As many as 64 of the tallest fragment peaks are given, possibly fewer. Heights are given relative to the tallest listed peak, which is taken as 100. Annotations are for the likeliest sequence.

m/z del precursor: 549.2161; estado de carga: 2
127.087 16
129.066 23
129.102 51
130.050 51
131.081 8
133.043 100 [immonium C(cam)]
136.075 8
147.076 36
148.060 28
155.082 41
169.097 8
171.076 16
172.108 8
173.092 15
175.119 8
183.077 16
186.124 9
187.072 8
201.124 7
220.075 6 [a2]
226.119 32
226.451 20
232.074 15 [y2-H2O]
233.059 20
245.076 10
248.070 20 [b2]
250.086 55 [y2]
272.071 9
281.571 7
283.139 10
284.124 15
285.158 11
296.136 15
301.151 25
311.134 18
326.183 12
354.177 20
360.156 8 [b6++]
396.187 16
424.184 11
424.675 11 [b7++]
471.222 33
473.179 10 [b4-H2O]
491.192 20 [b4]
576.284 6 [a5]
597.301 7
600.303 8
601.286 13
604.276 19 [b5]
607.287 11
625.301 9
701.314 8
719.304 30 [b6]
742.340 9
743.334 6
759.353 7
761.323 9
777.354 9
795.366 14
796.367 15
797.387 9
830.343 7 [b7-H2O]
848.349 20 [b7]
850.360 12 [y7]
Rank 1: SC(+57.02)KDLDEC(+57.02)A [firm]
Mods: carbamidomethylation on C2 and carbamidomethylation on C8 | Theoretical neutral mass: 1096.4165 Da | Bonds covered: 5 of 8 | Observed mass: 1096.418 Da

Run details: The sample under study is from Homo sapiens. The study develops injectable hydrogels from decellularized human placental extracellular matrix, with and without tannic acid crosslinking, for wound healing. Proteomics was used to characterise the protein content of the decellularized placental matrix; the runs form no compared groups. Sample details: material: decellularized placental extracellular matrix. The peptides result from digestion with trypsin. Note that the instrument was Orbitrap Exploris 480.